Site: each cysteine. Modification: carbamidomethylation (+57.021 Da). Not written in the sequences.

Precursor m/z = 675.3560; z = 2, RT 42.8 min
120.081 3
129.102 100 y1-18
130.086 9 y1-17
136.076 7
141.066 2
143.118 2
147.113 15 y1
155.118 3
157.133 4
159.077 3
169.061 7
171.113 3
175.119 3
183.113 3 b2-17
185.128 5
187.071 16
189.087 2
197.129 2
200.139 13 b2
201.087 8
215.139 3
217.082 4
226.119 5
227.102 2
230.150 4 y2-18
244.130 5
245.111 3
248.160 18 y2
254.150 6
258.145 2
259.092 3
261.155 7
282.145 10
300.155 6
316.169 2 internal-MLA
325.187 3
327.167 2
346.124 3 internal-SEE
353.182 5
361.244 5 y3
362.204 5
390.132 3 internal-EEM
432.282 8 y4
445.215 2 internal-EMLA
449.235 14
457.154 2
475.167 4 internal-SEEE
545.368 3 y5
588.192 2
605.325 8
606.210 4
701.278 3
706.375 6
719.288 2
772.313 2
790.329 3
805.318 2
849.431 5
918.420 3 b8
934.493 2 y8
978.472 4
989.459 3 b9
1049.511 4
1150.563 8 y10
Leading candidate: AKSEEEMLAITK
P(correct): 0.99
Modifications: none
Precursor error: +4.9 ppm
Bond coverage: 7 of 11
Observed mass: 1348.697 Da

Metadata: Proteins were subjected to digestion with trypsin. Instrument used: Q Exactive.